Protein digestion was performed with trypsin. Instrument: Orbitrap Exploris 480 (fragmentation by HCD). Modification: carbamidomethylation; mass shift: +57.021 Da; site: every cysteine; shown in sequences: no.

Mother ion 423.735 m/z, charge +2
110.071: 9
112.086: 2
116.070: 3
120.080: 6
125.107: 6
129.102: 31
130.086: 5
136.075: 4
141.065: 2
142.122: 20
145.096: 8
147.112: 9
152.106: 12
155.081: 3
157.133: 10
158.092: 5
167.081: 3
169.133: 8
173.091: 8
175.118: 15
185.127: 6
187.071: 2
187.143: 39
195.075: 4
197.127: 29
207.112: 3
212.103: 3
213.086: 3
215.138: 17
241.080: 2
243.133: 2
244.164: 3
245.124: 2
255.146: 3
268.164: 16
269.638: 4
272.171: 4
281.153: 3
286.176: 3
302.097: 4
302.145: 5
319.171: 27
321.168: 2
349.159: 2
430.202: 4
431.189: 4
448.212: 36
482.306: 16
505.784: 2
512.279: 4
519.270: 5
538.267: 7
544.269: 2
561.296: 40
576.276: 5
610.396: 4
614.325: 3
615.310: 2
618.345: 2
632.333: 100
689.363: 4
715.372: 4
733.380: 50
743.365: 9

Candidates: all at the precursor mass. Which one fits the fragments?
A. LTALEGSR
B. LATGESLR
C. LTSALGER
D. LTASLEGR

Option A, LTALEGSR.

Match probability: 0.99
Interpreted peaks: y6 (632.333), y7 (733.380), y5 (561.296), a2 (187.143), y4 (448.212), b2-H2O (197.127), y3 (319.171), b2 (215.138), b3-H2O (268.164), y1 (175.118), AL-CO internal (157.133), TA internal (173.091), TA-CO internal (145.096), AL internal (185.127), y1-NH3 (158.092), y3-NH3 (302.145), y7-H2O (715.372), y4-H2O (430.202), y4-NH3 (431.189), y6-H2O (614.325), b3 (286.176), TA-H2O internal (155.081), y5++ (281.153), LE internal (243.133), y5-NH3 (544.269), y2-NH3 (245.124), Imm-R-NH3 (112.086), y6-NH3 (615.310), EG internal (187.071)